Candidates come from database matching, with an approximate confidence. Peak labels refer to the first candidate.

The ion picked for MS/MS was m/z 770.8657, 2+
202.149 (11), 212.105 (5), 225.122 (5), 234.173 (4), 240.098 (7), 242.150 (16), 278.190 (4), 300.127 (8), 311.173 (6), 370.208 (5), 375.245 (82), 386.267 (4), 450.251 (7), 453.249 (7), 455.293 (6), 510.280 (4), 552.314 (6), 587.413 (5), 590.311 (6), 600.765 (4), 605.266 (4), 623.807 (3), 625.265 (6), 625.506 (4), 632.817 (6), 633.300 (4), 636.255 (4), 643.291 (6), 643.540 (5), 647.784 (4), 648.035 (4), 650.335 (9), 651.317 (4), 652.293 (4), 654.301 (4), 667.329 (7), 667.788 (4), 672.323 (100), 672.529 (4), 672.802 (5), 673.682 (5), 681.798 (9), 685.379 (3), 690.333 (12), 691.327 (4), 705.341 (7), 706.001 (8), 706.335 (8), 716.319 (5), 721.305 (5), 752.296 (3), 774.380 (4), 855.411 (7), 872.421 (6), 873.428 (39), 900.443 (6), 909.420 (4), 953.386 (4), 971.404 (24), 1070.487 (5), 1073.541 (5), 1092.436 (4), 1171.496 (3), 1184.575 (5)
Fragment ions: 225.122 = b2-NH3, 242.150 = b2, 370.208 = b3, 450.251 = y4, 453.249 = b4-H2O, 552.314 = b5-H2O, 590.311 = y6-H3PO4, 705.341 = y7-H3PO4, 873.428 = y9-H3PO4, 953.386 = y9-H2O, 971.404 = y9, 1073.541 = y11-H3PO4
Peptide call: LQQTVPADAS[+79.9663]PDSK[+4.0251]
Confidence in the match: good, 85%
Competing matches: LQQTVPADASPDS[+79.9663]K[+4.0251] (speculative, 10%)
The site of the modification is ambiguous.
Elemental formula: C61H98[2H]4N17O27P
Precursor error: +3.2 ppm
Explained intensity: 23%
Cleavages seen: 4 of 13
Protein match: E3 ubiquitin-protein ligase Topors (TOPORS, Q9NS56)
Observed mass: 1539.717 Da
Order taken from the database: L1-Q2, T4-V5, P6-S10, P11-K14

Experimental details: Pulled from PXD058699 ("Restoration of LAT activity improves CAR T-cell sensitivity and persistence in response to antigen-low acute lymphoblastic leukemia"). Species: Homo sapiens. Recorded for this sample: strain: Jurkat (CD22BBz CAR clone) co-incubated with NALM6; material: cells; time: 15 min co-incubation; extract: phosphopeptides (TiO2 and Fe-NTA enrichment); fraction: high pH fraction 6. The enzyme used for digestion was trypsin. The mass spectrometer used was Q Exactive HF-X, with HCD as the fragmentation method.